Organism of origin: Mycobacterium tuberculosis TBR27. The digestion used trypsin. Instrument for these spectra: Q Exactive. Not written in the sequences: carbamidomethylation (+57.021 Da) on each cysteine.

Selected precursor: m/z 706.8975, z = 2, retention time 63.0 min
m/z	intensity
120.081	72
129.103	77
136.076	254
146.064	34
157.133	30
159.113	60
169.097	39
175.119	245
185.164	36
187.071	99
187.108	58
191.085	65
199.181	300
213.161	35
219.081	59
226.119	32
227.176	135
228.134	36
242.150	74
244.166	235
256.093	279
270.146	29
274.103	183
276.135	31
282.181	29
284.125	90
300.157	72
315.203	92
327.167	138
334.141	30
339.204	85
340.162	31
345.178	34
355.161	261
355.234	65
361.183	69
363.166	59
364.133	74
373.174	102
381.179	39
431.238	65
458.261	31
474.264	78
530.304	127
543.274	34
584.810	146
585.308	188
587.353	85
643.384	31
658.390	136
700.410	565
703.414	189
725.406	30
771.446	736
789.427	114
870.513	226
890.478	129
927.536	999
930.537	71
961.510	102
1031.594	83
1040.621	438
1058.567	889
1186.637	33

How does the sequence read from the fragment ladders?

The 2+ precursor at m/z 706.8975 corresponds to a neutral mass of 1411.780 Da.

y-ion series, C-terminus onward, starting at 19.018 (water plus a proton):
y1 175.119: +156.101 = R
y 431.238: +256.119 = maybe Q + Q
y 530.304: +99.066 = V
y 643.384: +113.080 = L/I
y 700.410: +57.026 = G
y 771.446: +71.036 = A
y 870.513: +99.067 = V
y 927.536: +57.023 = G
y 1040.621: +113.085 = L/I
Beyond the last y ion, up to the whole peptide (MH+): 372.17 = maybe W + W

Take a proton (1.007) as the start and read the b series from the N-terminus:
b 187.071: +186.064 = a gap consistent with W, or A + D, or E + G
b 274.103: +87.032 = S
b 373.174: +99.071 = V
b 543.274: +170.100 = a gap consistent with A + V, or G + L/I

These singly charged ions give only part of the sequence: <gap 186.064>SVLGVAGLV<gap 256.119>R. I and L are not distinguished.

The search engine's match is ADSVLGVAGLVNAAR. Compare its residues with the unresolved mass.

186.064 = AD (calculated 186.064)
256.119 = NAA (calculated 256.117)
Total: 1411.778 Da calculated, 1411.780 Da from the precursor.

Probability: 99%
Peaks accounted for: 175.119 y1 | 431.238 y4 | 530.304 y5 | 643.384 y6 | 700.410 y7 | 771.446 y8 | 870.513 y9 | 927.536 y10 | 1040.621 y11 | 187.071 b2 | 274.103 b3 | 373.174 b4 | 543.274 b6 | 256.093 b3-H2O | 355.161 b4-H2O | 345.178 a4 | 159.113 int SV-CO | 169.097 int SV-H2O | 185.164 int VL-CO | 187.108 int SV | 213.161 int VL | 228.134 int GVA | 242.150 int AGL
Likely also present: MSYTNIGFALAPK/2 at m/z 706.87, with 219.081 b2 | 244.166 y2 | 315.203 y3 | 703.414 y7 | 930.537 y9 | 1031.594 y10